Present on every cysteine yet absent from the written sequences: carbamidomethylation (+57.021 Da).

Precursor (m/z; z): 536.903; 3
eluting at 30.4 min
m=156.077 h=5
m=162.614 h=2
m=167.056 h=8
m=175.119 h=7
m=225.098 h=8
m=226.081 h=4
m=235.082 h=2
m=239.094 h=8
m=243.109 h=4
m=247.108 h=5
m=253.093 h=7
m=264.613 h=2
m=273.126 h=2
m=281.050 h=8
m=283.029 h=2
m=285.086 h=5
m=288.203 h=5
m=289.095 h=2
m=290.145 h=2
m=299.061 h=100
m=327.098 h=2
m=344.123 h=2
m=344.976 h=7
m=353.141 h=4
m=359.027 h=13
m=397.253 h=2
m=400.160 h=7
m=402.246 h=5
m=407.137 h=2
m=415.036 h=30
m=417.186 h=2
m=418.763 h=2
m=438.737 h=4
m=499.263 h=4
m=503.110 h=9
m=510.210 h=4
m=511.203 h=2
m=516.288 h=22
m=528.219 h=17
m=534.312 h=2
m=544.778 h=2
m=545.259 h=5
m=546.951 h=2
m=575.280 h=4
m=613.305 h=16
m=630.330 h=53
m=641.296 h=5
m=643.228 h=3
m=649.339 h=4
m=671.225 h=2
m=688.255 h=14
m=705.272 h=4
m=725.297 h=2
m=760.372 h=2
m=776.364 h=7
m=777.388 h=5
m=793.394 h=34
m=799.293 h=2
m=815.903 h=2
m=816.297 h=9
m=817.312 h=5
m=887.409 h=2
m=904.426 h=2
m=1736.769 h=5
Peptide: N[Deamidated]HFQCQYNNNIR, probability 98%
Modifications: deamidation on N1 | Chemical formula: C67H97N23O22S | Share of listed intensity explained: 43% | Cleavages seen: 10 of 11 | Precursor neutral mass: 1607.687 Da
Interpreted peaks: y1+ at 175.119 | a2+ at 225.098 | b2-H2O+ at 235.082 | b2+ at 253.093 | b4++ at 264.613 | y2+ at 288.203 | int QC at 289.095 | b3+ at 400.160 | y3+ at 402.246 | y4-NH3+ at 499.263 | b4-H2O+ at 510.210 | y4+ at 516.288 | b4+ at 528.219 | y5-NH3+ at 613.305 | y5+ at 630.330 | b5-NH3+ at 671.225 | b5+ at 688.255 | y6-NH3+ at 776.364 | y6+ at 793.394 | y7-NH3+ at 904.426

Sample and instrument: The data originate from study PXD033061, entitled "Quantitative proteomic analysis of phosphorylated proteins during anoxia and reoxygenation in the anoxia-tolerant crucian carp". The sample was prepared from Carassius carassius. Experimental condition: material: brain; extract: phosphopeptides (TiO2 enrichment). The proteins were cleaved with trypsin. Instrument of acquisition: Q Exactive.